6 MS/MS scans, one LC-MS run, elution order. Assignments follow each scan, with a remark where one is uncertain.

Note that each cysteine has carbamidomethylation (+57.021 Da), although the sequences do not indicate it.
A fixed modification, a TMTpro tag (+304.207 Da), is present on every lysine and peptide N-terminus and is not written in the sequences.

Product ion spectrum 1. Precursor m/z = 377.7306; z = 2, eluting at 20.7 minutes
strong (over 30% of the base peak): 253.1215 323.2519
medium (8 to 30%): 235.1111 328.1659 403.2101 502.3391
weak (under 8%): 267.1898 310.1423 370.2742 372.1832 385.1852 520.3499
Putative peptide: no confident match

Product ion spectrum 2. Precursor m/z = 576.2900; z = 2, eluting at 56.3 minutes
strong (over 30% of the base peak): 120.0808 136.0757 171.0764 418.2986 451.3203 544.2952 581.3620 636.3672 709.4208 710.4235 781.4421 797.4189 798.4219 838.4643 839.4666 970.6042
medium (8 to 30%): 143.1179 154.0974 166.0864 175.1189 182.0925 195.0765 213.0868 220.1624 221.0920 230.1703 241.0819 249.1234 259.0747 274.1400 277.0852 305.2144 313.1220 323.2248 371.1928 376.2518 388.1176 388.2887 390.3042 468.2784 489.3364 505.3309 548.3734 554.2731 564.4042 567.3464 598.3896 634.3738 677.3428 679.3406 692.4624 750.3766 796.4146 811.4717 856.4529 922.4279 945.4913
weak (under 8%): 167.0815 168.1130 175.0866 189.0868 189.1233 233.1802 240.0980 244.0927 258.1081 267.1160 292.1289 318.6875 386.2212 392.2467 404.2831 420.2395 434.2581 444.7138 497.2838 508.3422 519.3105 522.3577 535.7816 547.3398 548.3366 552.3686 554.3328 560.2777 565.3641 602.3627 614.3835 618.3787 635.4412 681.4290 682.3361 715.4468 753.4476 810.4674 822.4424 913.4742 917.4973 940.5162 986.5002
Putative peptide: none found

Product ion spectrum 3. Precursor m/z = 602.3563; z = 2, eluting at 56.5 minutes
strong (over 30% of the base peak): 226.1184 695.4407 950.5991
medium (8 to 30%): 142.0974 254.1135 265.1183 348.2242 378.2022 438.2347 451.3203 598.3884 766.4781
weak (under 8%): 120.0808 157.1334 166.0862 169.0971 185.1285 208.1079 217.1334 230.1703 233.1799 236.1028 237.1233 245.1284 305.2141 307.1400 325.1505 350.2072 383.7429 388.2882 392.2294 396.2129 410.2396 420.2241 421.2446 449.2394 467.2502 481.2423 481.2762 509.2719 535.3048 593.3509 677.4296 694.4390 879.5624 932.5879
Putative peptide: unidentified

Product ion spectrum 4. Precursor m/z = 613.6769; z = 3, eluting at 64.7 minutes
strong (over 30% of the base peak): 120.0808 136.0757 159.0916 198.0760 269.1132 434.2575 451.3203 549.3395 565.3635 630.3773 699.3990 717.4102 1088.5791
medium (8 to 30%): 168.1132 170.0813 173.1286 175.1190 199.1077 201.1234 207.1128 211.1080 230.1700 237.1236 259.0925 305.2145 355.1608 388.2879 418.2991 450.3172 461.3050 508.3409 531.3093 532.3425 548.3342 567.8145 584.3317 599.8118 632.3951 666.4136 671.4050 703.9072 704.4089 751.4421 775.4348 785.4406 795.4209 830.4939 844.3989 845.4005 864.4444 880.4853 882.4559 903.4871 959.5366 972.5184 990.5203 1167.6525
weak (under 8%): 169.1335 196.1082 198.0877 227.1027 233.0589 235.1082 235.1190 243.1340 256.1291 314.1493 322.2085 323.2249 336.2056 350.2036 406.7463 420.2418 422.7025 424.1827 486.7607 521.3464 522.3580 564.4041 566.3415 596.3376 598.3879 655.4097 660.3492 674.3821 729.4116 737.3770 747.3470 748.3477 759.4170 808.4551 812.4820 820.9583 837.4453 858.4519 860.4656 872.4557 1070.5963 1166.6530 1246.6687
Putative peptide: EPVSLEEWNK [99%]
Matched intensity: 34%
Taxon: Mus musculus
Fragment annotation:
m/z 451.3203: y_1+
m/z 565.3635: y_2+
m/z 751.4421: y_3+
m/z 880.4853: y_4+
m/z 434.2575: b_1+
m/z 531.3093: b_2+
m/z 630.3773: b_3+
m/z 717.4102: b_4+
m/z 830.4939: b_5+
m/z 959.5366: b_6+
m/z 1088.5791: b_7+
m/z 548.3342: y_2-NH3+
m/z 699.3990: b_4-H2O+
m/z 812.4820: b_5-H2O+
m/z 159.0916: W immonium
m/z 305.2145: whole tag

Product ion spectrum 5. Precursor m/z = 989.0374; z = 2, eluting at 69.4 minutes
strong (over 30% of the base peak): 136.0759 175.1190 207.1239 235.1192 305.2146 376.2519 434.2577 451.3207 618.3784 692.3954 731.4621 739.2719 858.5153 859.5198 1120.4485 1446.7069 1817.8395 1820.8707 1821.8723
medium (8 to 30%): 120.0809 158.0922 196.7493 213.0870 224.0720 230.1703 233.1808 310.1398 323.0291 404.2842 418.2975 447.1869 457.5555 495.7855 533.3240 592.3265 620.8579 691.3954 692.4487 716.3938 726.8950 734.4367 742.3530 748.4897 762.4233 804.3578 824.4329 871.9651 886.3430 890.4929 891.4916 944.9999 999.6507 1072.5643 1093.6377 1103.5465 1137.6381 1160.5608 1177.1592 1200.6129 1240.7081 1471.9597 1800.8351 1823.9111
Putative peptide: unassigned

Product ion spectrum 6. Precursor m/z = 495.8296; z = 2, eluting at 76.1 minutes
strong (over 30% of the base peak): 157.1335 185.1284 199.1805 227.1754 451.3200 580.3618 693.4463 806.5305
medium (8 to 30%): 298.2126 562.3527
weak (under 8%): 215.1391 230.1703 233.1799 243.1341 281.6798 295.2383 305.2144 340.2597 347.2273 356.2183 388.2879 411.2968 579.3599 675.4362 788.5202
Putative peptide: unknown

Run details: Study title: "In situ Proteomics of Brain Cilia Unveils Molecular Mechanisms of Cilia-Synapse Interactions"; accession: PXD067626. organism=Mus musculus. Cleaved with trypsin. Precursor fragmentation: HCD.